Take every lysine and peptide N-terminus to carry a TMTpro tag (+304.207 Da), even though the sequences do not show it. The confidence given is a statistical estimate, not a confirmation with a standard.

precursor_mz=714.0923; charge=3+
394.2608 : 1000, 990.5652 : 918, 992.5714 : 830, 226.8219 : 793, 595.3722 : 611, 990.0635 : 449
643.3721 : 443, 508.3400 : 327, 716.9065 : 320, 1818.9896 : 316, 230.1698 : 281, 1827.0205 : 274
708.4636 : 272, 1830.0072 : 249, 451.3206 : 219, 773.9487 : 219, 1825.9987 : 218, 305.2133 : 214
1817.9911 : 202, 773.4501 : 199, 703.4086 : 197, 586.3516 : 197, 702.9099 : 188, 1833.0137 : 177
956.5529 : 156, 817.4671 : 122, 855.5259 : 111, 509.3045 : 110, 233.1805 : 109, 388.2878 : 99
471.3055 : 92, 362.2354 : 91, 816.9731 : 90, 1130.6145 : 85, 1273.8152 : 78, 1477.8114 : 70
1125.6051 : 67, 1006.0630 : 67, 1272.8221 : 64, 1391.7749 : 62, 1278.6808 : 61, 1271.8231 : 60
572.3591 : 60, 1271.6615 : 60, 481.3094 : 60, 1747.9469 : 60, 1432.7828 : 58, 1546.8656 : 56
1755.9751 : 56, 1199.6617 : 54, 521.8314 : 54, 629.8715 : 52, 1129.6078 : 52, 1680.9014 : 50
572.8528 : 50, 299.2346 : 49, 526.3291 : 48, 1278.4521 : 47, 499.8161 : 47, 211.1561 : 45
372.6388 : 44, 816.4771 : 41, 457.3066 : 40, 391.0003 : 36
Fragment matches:
| m/z | ion |
|---|---|
| 451.3206 | y1 +K |
| 508.3400 | y2 +G |
| 595.3722 | y3 +S |
| 708.4636 | y4 +L |
| 855.5259 | y5 +F |
| 1199.6617 | y8 +TEN |
| 816.4771 | y9^2+ +K |
| 362.2354 | b1 +G |
| 509.3045 | b2 +F |
| 471.3055 | b3^2+ +K |
| 521.8314 | b4^2+ +T |
| 586.3516 | b5^2+ +E |
| 643.3721 | b6^2+ +N |
| 716.9065 | b7^2+ +F |
| 773.4501 | b8^2+ +L |
| 816.9731 | b9^2+ +S |
| 481.3094 | a2 |
| 305.2133 | tag ion |
| 773.9487 | b8^2+ iso1 |
Shortlist: {"GFKTENFLSGK": "99%"}
Formula: C80[13C]21H161N17[15N]6O26
Share of listed intensity explained: 32%
Bonds covered: 10 of 10
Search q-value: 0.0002
Source protein: Histidine--tRNA ligase (hisS, P60913)
Position in protein: 352-362
Protein's organism: Bdellovibrio bacteriovorus
Neutral mass: 2139.255 Da
Order not shown by the fragments: none

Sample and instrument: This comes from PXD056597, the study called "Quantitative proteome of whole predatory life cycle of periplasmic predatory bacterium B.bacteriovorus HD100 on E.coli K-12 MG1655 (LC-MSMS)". The sample was prepared from Bdellovibrio bacteriovorus HD100. Cell pellets boiled in SDS/DTT, SP3 cleanup, trypsin digestion, TMTpro 18-plex labelling with pooled reference, high-pH reversed-phase prefractionation into 9 pools, nano-LC C18 DDA on Orbitrap with HCD. The sample: strain: HD100 and K-12 MG1655; material: cell pellet; genotype: wild type; medium: Ca/HEPES buffer. Digestion enzyme: trypsin. Acquisition was done on Orbitrap Fusion Lumos.